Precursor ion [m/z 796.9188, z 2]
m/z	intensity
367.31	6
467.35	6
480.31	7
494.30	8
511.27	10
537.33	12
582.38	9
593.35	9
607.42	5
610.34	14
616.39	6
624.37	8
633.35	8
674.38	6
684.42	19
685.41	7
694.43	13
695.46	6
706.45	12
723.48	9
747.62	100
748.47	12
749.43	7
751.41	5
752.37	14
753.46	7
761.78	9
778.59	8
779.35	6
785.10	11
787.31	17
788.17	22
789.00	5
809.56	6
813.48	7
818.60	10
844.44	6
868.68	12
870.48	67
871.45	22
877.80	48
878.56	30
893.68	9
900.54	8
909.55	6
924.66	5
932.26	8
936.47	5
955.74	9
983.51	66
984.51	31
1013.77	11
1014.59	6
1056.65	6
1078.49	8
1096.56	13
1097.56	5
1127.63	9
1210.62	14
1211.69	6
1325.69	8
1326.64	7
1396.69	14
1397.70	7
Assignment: VPADNILGEFGLGYK
Confidence: very high
PTMs: none | Elemental formula: C74H113N17O22 | Calculated monoisotopic mass: 1591.8246 Da | Error: -1.0 ppm | Intensity explained: 58% | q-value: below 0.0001 | From protein: Short/branched chain specific acyl-CoA dehydrogenase, mitochondrial (A0A8W8ING9) | Residues: 276-290
Peak annotations: {"y3": 367.31, "y4": 480.31, "y5": 537.33, "a6": 582.38, "b6-NH3": 593.35, "b6": 610.34, "y6": 684.42, "y6 isotope": 685.41, "b7-NH3": 706.45, "b7": 723.48, "y14 2+": 747.62, "parent-H2O 2+": 788.17, "y7": 813.48, "y8": 870.48, "y8 isotope": 871.45, "b9": 909.55, "y9": 983.51, "y9 isotope": 984.51, "b10": 1056.65, "y10": 1096.56, "y10 isotope": 1097.56, "y11": 1210.62, "y11 isotope": 1211.69, "y12": 1325.69, "y12 isotope": 1326.64, "y13": 1396.69, "y13 isotope": 1397.70}

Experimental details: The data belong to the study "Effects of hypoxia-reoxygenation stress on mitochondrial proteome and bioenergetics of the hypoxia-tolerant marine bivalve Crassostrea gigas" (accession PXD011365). Material from Magallana gigas was analysed. Conditions of this sample: material: gill mitochondria; extract: phosphoprotein-enriched mitochondrial proteins. Enzymatic digestion was performed using trypsin. Expect fragment mass errors of up to 0.5 m/z.